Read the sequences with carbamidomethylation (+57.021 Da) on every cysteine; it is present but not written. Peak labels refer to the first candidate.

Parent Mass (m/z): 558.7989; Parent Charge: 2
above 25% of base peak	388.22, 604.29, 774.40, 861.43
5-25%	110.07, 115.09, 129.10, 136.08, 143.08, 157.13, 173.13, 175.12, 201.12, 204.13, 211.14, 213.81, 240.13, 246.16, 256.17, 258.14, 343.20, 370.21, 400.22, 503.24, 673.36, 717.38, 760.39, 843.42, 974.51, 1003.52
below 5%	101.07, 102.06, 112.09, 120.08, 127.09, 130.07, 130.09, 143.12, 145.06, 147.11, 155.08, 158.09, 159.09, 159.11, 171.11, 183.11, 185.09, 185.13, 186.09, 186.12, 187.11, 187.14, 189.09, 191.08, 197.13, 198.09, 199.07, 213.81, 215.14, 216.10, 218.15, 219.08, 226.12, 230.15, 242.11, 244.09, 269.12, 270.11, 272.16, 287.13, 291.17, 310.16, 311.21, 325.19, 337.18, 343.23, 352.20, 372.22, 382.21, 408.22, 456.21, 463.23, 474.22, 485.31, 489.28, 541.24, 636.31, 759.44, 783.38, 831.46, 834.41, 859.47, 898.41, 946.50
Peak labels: 147.11 = y(1), 204.13 = y(2), 291.17 = y(3), 388.22 = y(4), 503.24 = y(5), 604.29 = y(6), 717.38 = y(7), 774.40 = y(8), 861.43 = y(9), 974.51 = y(10), 143.08 = b(2), 256.17 = b(3), 343.20 = b(4), 400.22 = b(5), 129.10 = y(1)-H2O, 130.09 = y(1)-NH3, 186.12 = y(2)-H2O, 187.11 = y(2)-NH3, 370.21 = y(4)-H2O, 843.42 = y(9)-H2O, 325.19 = b(4)-H2O, 382.21 = b(5)-H2O, 115.09 = a(2), 372.22 = a(5), 143.12 = internal GL-CO, 145.06 = internal SG, 157.13 = internal AI-CO, 171.11 = internal GL, 173.13 = internal IS-CO, 183.11 = internal IS-H2O, 185.09 = internal PS, 185.13 = internal AI, 187.14 = internal LT-CO, 197.13 = internal LT-H2O, 201.12 = internal IS, 215.14 = internal LT, 240.13 = internal ISG-H2O, 242.11 = internal PSG, 258.14 = internal ISG, 272.16 = internal AIS
Likeliest peptide: AAISGLTDPSGK
Assignment confidence: high
Modifications: none
Molecular formula: C47H81N13O18
Error: +0.9 ppm
Explained intensity: 73%
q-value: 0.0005
Stretches of unproven order: none

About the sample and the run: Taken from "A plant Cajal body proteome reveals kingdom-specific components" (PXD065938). Organism of origin: Nicotiana benthamiana. Proteins were digested with trypsin. The peak lists were processed by MaxQuant, which moves fragments of known charge to their 1+ m/z.